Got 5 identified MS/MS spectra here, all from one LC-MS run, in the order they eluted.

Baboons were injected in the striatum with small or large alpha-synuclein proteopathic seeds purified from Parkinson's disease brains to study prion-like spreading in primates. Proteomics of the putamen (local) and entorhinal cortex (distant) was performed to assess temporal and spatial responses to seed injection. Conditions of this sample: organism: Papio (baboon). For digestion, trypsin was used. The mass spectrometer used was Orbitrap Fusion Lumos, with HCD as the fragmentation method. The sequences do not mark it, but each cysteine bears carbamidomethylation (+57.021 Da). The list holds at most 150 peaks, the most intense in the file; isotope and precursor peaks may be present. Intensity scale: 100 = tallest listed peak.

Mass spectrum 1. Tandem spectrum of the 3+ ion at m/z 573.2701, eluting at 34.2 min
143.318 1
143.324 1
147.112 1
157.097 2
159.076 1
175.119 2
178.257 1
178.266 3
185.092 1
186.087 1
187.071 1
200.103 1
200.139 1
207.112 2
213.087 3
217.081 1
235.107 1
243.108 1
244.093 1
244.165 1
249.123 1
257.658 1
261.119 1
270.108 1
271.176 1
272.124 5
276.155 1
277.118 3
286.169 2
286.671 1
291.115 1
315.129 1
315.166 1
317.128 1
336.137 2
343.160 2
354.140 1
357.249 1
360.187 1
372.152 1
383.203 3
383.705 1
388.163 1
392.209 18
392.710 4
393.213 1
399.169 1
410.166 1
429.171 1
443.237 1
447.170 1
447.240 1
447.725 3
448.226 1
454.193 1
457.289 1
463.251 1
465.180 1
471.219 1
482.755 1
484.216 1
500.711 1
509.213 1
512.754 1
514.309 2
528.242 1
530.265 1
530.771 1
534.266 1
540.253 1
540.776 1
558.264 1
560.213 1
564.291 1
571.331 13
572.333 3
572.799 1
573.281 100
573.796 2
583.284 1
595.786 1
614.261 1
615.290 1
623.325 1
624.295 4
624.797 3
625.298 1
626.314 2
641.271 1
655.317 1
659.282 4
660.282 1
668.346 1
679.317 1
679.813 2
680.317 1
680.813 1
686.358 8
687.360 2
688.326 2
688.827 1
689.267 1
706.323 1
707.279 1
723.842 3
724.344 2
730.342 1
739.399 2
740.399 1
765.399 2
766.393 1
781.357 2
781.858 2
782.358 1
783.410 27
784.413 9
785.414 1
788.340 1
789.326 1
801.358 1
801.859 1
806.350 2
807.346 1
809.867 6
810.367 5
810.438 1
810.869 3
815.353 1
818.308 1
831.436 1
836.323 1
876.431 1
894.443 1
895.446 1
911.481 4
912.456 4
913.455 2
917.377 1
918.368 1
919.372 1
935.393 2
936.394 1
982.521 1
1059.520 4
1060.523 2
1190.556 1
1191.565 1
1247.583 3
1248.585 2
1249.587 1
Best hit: VGDAQGMFEPDGGGRPK (0.99)
Matched intensity: 59%
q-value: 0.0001
Annotated peaks: y(1) at 147.112, b(2) at 157.097, internal DA-CO at 159.076, internal PD-CO at 185.092, internal QG at 186.087, internal DA at 187.071, internal AQ at 200.103, internal PD at 213.087, internal GDA at 244.093, y(2) at 244.165, internal FE-CO at 249.123, y(5)^2 at 257.658, internal PDG at 270.108, b(3) at 272.124, internal FE at 277.118, y(6)^2 at 286.169, y(6)^2+i at 286.671, internal DAQ at 315.129, a(4) at 315.166, internal QGM at 317.128, internal GMF at 336.137, b(4) at 343.160, internal GDAQ at 372.152, y(8)-H2O^2 at 383.203, y(8)-H2O^2+i at 383.705, internal AQGM at 388.163, y(8)^2 at 392.209, y(8)^2+i at 392.710, y(8)^2+2i at 393.213, y(9)-H2O^2 at 447.725, y(9)-H2O^2+i at 448.226, b(5)-NH3 at 454.193, y(4) at 457.289, internal GMFE at 465.180, b(5) at 471.219, y(5) at 514.309, b(6) at 528.242, y(10)^2 at 530.265, y(10)^2+i at 530.771, internal PDGGGR at 540.253, y(6) at 571.331, y(6)+i at 572.333, y(11)^2 at 595.786, y(12)-H2O^2 at 615.290, y(12)^2 at 624.295, y(12)^2+i at 624.797, y(12)^2+2i at 625.298, b(7)-H2O at 641.271, b(7) at 659.282, b(7)+i at 660.282, y(7)-H2O at 668.346, y(13)-H2O^2 at 679.317, y(13)-NH3^2 at 679.813, y(13)-NH3^2+i at 680.317, y(13)-NH3^2+2i at 680.813, y(7) at 686.358, y(7)+i at 687.360, y(13)^2 at 688.326, y(13)^2+i at 688.827, y(14)^2 at 723.842, y(14)^2+i at 724.344, y(8)-H2O at 765.399, y(15)^2 at 781.357, y(15)^2+i at 781.858, y(15)^2+2i at 782.358, y(8) at 783.410, y(8)+i at 784.413, y(8)+2i at 785.414, b(8)-H2O at 788.340, b(8)-NH3 at 789.326, y(16)-NH3^2 at 801.358, y(16)-NH3^2+i at 801.859, b(8) at 806.350, b(8)+i at 807.346, y(16)^2 at 809.867, y(16)^2+i at 810.367, y(16)^2+2i at 810.869, y(9)-H2O at 894.443, y(9)-H2O+i at 895.446, y(9) at 912.456, y(9)+i at 913.455, b(9)-H2O at 917.377, b(9)-NH3 at 918.368, b(9)-NH3+i at 919.372, b(9) at 935.393, b(9)+i at 936.394, y(10) at 1059.520, y(10)+i at 1060.523, y(11) at 1190.556, y(11)+i at 1191.565, y(12) at 1247.583, y(12)+i at 1248.585, y(12)+2i at 1249.587
Probable second peptide in the scan: YATALYSAASK, 2+, precursor 573.30. Ions: b(2) at 235.107, y(5) at 463.251, y(6) at 626.314, y(7) at 739.399, y(8) at 810.438, y(9) at 911.481, y(10) at 982.521

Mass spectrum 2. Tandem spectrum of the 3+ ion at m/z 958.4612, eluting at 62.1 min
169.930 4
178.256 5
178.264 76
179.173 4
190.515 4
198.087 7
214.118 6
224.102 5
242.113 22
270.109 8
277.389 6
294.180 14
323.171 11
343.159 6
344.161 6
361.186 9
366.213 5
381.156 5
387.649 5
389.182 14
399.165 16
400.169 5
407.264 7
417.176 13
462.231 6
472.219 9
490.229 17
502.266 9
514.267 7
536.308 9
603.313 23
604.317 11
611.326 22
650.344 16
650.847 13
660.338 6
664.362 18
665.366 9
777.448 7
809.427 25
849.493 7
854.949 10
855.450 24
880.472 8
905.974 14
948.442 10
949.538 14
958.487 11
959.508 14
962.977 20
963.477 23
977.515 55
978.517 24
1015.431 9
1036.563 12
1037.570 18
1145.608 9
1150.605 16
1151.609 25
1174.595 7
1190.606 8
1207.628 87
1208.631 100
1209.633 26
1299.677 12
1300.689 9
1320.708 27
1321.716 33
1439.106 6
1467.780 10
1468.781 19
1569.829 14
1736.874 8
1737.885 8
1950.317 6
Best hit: EGYPLPYEPPATDGSPGPAPAPTPGPGAGR (0.90)
Matched intensity: 21%
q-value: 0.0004
Annotated peaks: y(6) at 514.267, y(7) at 611.326, y(15)^2 at 650.344, y(15)^2+i at 650.847, y(9) at 809.427, y(10) at 880.472, y(22)^2 at 962.977, y(22)^2+i at 963.477, y(11) at 977.515, y(11)+i at 978.517, y(13) at 1145.608, y(15) at 1299.677, y(15)+i at 1300.689

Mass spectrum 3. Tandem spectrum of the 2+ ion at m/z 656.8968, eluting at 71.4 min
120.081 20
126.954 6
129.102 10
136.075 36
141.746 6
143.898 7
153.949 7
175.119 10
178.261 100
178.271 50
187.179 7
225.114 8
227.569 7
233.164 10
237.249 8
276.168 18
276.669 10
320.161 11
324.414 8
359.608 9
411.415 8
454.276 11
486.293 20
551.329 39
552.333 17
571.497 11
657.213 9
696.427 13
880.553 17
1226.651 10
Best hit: GVYILAPLPLEK (0.90)
Matched intensity: 21%
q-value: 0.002
Annotated peaks: a(2) at 129.102, imm. Y at 136.075, b(3) at 320.161, y(4) at 486.293, y(6) at 696.427, y(8) at 880.553

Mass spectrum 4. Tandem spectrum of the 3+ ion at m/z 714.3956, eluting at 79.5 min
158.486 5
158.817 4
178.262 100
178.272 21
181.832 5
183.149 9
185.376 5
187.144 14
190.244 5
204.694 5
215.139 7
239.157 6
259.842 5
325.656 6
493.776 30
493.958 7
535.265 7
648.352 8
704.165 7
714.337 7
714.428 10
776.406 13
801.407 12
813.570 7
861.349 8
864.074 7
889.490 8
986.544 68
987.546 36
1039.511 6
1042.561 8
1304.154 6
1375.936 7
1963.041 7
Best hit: TLSLSGNQLGALPLQLCSLR (0.90)
Matched intensity: 45%
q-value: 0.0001
Annotated peaks: a(2) at 187.144, b(2) at 215.139, y(8)^2 at 493.776, y(4) at 535.265, y(5) at 648.352, y(6) at 776.406, b(8) at 801.407, y(7) at 889.490, y(8) at 986.544, y(8)+i at 987.546, b(11) at 1042.561

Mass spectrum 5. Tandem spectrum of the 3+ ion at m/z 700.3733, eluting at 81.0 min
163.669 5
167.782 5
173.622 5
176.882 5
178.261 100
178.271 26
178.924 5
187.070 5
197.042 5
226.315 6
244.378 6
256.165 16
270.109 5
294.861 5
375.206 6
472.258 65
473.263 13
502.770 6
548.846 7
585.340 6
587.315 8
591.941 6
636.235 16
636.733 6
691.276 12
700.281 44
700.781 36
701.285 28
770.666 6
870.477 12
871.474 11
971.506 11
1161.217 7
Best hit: AAIFPGDTILETGEVIPPMK (0.90)
Matched intensity: 29%
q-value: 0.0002
Annotated peaks: b(3) at 256.165, internal PGD at 270.109, y(3) at 375.206, y(4) at 472.258, y(4)+i at 473.263, y(5) at 585.340, y(8) at 870.477, y(8)+i at 871.474, y(9) at 971.506